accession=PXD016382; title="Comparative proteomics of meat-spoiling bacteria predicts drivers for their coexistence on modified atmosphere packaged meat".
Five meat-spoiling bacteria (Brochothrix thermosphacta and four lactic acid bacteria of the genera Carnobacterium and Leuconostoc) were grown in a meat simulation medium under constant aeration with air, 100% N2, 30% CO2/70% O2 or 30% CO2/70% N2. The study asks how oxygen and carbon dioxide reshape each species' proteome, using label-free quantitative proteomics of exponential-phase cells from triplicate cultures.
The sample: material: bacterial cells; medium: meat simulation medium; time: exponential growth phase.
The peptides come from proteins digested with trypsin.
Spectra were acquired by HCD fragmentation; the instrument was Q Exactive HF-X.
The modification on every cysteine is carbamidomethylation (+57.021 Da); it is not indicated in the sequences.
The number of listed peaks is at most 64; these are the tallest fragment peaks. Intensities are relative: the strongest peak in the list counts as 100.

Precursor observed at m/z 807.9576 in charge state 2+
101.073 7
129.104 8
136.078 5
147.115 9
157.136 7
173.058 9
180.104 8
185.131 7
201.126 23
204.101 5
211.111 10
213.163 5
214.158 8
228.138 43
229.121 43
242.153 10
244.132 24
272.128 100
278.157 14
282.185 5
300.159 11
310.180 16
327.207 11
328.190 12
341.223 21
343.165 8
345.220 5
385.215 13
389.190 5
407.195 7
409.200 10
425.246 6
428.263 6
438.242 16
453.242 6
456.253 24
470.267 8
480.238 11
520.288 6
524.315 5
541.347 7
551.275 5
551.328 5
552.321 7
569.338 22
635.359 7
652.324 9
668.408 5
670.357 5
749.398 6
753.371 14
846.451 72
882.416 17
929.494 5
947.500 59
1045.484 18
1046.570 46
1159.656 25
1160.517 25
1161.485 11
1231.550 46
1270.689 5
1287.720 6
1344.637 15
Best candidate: EVVQLVTPGTAIEMK
Probability correct: 99%
Modifications: none; Formula: C71H123N17O23S; Precursor mass error: +19.1 ppm; Cleavages seen: 10 of 14; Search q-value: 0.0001; From protein: DNA mismatch repair protein MutS (mutS, A0A2R8A1J0); Location: 106-120
Ion assignments:
147.115 → y1 +K
278.157 → y2 +M
520.288 → y4 +IE
749.398 → y7 +GTA
846.451 → y8 +P
947.500 → y9 +T
1046.570 → y10 +V
1159.656 → y11 +L
1287.720 → y12 +Q
229.121 → b2 +EV
328.190 → b3 +V
456.253 → b4 +Q
569.338 → b5 +L
668.408 → b6 +V
129.104 → y1-H2O
389.190 → y3-H2O
929.494 → y9-H2O
1270.689 → y12-NH3
635.359 → y12-H2O^2
211.111 → b2-H2O
310.180 → b3-H2O
438.242 → b4-H2O
551.328 → b5-H2O
201.126 → a2
157.136 → AI-CO internal
185.131 → AI internal
213.163 → LV internal
214.158 → QL-CO internal
228.138 → VQ internal
242.153 → QL internal
327.207 → VVQ internal
341.223 → VQL internal
101.073 → imm(Q)
Likely co-fragmented peptide: DGVIADYETTAAMMK, 2+, precursor 808.38. Ions: b2 173.058, b3 272.128, b4 385.215, y3 409.200, y4 480.238, y5 551.275, y6 652.324, y7 753.371, y8 882.416, y9 1045.484, y10 1160.517, y11 1231.550, y12 1344.637